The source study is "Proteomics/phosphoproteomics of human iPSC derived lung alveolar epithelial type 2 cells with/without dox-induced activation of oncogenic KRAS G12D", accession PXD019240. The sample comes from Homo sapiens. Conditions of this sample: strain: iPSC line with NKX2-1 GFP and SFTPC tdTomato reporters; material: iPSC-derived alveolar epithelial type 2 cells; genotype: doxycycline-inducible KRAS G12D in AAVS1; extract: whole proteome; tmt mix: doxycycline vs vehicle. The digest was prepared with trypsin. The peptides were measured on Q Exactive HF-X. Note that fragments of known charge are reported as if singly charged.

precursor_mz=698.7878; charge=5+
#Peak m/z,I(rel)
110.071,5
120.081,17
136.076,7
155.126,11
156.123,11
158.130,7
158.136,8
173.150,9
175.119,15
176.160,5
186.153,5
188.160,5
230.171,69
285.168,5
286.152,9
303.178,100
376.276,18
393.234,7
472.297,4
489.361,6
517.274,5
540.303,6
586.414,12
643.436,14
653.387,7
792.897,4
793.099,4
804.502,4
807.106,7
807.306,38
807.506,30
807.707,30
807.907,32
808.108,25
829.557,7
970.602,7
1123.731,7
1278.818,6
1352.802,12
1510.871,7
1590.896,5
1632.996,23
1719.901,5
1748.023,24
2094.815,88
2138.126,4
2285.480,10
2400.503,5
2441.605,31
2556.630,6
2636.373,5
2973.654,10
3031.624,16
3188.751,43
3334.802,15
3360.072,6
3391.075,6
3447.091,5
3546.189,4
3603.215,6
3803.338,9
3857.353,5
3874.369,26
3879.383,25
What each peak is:
imm. F 120.08
imm. Y 136.08
y1 175.12
cleaved tag 230.17
y2-H2O 285.17
y2-NH3 286.15
y2 303.18
b1 393.23
y4 517.27
b2 540.30
b3 653.39
b5 1123.73
b7 1352.80
b9 1510.87
y12 1719.90
y16 2138.13
b19 2973.65
Best candidate: [TMT6plex]-YFLLK[TMT6plex]NDGTFIGYK[TMT6plex]ERPQDVDQR (confidence 0.90)
Mods: a TMT 6/10/11-plex tag on the N-terminus, a TMT 6/10/11-plex tag on K5 and a TMT 6/10/11-plex tag on K14
Elemental formula: C151[13C]12H252N37[15N]3O44
Theoretical neutral mass: 3488.9025 Da
Precursor error: +0.0 ppm
Share of listed intensity explained: 30%
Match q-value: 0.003
Measured neutral mass: 3488.903 Da